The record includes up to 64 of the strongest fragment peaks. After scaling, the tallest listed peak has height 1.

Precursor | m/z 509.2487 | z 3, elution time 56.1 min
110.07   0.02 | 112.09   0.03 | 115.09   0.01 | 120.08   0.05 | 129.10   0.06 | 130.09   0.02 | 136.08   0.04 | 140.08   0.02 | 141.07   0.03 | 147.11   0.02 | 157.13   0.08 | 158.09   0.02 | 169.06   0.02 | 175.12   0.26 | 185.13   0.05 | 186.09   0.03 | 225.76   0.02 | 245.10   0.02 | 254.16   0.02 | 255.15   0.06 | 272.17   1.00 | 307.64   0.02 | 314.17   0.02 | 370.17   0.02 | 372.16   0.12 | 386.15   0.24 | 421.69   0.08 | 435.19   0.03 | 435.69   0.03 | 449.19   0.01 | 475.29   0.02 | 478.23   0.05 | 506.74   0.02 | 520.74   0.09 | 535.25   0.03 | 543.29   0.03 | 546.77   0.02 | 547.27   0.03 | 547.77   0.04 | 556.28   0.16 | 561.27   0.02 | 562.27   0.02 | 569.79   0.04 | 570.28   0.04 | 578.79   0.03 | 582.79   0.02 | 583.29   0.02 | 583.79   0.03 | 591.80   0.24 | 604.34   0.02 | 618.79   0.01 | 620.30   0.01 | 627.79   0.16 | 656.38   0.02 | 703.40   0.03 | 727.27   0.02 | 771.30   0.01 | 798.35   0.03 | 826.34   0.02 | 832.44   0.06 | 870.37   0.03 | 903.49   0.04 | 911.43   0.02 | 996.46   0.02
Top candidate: ANTFVAEVLGVDPR with a calcium ion in place of two protons (+37.947 Da) (unlocalised), 90%
Measured neutral mass: 1524.724 Da
Assignments:
mz,ion
112.09,imm R-NH3
120.08,imm F
158.09,a2
169.06,b2-NH3
175.12,y1
186.09,b2
254.16,y2-H2O
255.15,y2-NH3
272.17,y2
370.17,y3-NH3
543.29,y5
546.77,y10^2+
656.38,y6
771.30,b7
870.37,b8

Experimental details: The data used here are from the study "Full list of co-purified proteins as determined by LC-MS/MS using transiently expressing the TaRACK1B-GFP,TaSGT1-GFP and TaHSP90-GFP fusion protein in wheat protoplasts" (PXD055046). The sample under study is from Triticum aestivum. GFP-tagged wheat proteins TaRACK1B, TaSGT1 and TaHSP90 were transiently expressed in wheat protoplasts and immunoprecipitated to identify their co-purifying interacting proteins by LC-MS/MS. Each run holds the pull-down of one bait protein. Experimental condition: material: protoplasts; genotype: transient expression of TaSGT1-GFP; treatment: bait TaSGT1-GFP; time: 16 h after transfection; extract: immunoprecipitation eluate. The digesting enzyme was trypsin. Fragmentation was carried out by HCD.